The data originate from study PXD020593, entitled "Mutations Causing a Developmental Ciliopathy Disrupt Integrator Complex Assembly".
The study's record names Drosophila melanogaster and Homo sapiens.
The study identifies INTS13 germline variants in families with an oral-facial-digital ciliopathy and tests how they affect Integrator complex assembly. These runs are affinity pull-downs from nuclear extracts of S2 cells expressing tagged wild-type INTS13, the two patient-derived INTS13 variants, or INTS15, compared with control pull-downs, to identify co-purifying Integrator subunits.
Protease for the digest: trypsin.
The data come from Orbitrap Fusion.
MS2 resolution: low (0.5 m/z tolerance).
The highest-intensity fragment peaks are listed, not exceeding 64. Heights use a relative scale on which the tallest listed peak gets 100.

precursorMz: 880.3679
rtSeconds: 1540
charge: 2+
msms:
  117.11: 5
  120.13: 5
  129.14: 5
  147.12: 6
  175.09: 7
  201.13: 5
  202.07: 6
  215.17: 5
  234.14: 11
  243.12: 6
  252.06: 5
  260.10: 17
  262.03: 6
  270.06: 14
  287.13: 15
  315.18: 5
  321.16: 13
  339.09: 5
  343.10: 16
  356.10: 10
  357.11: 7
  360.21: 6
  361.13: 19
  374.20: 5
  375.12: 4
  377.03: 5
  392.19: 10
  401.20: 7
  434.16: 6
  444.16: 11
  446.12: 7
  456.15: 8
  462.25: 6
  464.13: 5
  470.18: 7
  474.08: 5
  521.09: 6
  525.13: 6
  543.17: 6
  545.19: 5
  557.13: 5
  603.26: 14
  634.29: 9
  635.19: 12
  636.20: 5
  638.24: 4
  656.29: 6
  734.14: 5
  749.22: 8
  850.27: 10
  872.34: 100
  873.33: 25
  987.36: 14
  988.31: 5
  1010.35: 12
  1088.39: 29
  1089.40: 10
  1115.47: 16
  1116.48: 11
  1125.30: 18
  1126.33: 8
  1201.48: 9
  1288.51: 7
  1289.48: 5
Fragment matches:
  120.13 immonium F
  129.14 y_1-H2O
  147.12 y_1
  234.14 y_2
  270.06 b_2-NH3
  287.13 b_2
  321.16 y_3
  356.10 b_3-H2O
  392.19 y_4
  470.18 b_4-H2O
  634.29 y_6
  635.19 b_5
  636.20 b_5 13C
  749.22 y_7
  850.27 y_8
  872.34 precursor-NH3++
  1010.35 y_9
  1125.30 y_10
Suggested sequence: [Acetyl]-MISNFDC[Carbamidomethyl]TDNQASSK - 99%
Modified residues: acetylation on the N-terminus and carbamidomethylation on C7 | Intensity explained: 41% | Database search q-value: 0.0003 | Neutral mass: 1758.721 Da